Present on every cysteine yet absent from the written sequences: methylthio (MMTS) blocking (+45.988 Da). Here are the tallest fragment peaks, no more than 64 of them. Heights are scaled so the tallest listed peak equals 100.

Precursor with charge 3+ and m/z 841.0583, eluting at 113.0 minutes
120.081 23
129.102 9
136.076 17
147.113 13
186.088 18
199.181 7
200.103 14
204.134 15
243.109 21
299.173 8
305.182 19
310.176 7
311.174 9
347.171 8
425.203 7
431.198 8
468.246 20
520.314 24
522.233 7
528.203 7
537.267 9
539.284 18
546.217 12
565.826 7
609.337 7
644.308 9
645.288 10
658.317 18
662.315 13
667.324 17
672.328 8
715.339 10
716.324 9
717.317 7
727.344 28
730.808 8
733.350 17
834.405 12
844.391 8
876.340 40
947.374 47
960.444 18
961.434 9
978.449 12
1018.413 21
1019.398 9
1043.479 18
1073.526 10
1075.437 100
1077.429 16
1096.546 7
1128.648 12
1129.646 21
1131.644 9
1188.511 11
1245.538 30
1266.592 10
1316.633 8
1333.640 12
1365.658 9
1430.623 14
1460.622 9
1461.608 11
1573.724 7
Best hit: QAFTDVATGSLGQGLGAACGMAYTGK
Chance of being right: 99%
PTMs: only the fixed ones
Formula: C106H169N29O36S3
Calculated mass: 2520.1447 Da
Share of listed intensity explained: 68%
Organism: Rattus norvegicus
Order taken from the database: Q1-A2, T4-V6, G9-S10, G12-Q13, G20-M21
Fragment matches: immonium F 120.081, y1-H2O+ 129.102, immonium Y 136.076, y1+ 147.113, internal-GQ 186.088, b2+ 200.103, y2+ 204.134, internal-GQG 243.109, internal-LGQ 299.173, y3+ 305.182, b3+ 347.171, y4+ 468.246, y5+ 539.284, b5-NH3+ 546.217, b6-H2O+ 644.308, b6-NH3+ 645.288, b6+ 662.315, b7-H2O+ 715.339, b7-NH3+ 716.324, y7+ 727.344, b7+ 733.350, b8+ 834.405, y18++ 844.391, y8+ 876.340, y9+ 947.374, b10-H2O+ 960.444, b10-NH3+ 961.434, b10+ 978.449, y10+ 1018.413, b11-H2O+ 1073.526, y11+ 1075.437, y12+ 1188.511, y13+ 1245.538, b14+ 1333.640, y15+ 1430.623

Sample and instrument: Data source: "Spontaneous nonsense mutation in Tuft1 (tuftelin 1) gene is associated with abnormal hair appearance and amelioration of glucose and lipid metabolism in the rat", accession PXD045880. Source organism: Rattus norvegicus. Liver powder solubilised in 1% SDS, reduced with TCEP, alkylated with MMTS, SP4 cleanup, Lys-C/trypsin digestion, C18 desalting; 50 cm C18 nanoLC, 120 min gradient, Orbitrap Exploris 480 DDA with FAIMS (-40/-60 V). Sample details: strain: BXH6 recombinant inbred; material: liver; genotype: wild type. Protease for the digest: trypsin. Peptides were fragmented with HCD and the spectra were recorded on Orbitrap Exploris 480.